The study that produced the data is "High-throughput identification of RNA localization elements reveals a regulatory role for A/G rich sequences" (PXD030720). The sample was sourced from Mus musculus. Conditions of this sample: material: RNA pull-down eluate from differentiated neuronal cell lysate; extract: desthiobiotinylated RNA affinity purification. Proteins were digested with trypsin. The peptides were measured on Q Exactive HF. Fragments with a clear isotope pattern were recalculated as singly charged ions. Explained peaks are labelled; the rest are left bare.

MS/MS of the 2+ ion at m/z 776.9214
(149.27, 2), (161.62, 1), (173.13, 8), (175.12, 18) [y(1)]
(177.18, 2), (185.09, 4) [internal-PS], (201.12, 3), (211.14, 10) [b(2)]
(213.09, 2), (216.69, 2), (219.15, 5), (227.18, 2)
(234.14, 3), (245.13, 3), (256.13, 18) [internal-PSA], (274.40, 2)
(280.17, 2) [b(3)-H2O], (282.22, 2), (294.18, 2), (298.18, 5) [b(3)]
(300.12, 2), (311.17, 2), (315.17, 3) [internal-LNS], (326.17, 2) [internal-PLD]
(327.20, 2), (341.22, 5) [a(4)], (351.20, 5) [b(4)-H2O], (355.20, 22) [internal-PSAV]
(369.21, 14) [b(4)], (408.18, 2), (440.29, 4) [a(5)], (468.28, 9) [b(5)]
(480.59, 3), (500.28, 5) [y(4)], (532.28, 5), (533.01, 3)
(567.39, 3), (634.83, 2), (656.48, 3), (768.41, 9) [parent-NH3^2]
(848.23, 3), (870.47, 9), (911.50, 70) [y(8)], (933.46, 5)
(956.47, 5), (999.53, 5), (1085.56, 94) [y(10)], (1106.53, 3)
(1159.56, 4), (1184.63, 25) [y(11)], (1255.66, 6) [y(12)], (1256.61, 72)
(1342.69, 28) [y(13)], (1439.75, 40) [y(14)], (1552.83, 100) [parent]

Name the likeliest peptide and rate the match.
{"IPSAVSSPLNSPLDR": "confident"}

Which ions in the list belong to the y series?
y1, y4, y8, y10, y11, y12, y13 and y14.

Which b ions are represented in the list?
b2, b3, b4 and b5.